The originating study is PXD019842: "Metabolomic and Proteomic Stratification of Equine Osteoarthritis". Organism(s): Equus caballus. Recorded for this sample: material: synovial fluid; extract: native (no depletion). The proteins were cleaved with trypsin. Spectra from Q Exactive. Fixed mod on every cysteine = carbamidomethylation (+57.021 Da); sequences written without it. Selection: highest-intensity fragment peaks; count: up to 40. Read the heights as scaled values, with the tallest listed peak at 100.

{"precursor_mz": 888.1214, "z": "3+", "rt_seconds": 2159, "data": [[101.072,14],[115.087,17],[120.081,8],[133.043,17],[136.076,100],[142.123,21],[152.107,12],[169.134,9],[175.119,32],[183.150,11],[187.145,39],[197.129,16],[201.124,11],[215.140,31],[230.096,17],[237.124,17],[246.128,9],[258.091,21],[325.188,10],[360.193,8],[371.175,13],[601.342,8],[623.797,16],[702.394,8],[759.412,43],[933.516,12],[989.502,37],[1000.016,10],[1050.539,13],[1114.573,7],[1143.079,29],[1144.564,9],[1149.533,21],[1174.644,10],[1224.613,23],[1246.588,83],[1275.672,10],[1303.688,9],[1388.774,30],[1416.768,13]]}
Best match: LTYGQTLRPICLPCTEGTNQALR
Certainty: secure
Formula: C113H188N34O36S2
Calculated mass: 2661.3367 Da
Share of listed intensity explained: 81%
Backbone bonds with an ion: 14 of 22
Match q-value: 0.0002
Residues whose order the peaks leave open: L1-T2, L7-R8, P9-C11, T15-E16, N19-L22
Ions assigned:
| m/z | ion |
|---|---|
| 175.119 | y1 |
| 601.342 | y5 |
| 702.394 | y6 |
| 759.412 | y7 |
| 989.502 | y9 |
| 1149.533 | y10 |
| 1246.588 | y11 |
| 623.797 | y11^2 |
| 1000.016 | y17^2 |
| 1050.539 | y18^2 |
| 1114.573 | y19^2 |
| 1143.079 | y20^2 |
| 1224.613 | y21^2 |
| 215.140 | b2 |
| 933.516 | b8 |
| 1303.688 | b11 |
| 1416.768 | b12 |
| 197.129 | b2-H2O |
| 360.193 | b3-H2O |
| 187.145 | a2 |
| 1388.774 | a12 |
| 230.096 | int(PC-CO) |
| 258.091 | int(PC) |
| 371.175 | int(PIC) |
| 101.072 | imm(Q) |
| 133.043 | imm(C(cam)) |
| 136.076 | imm(Y) |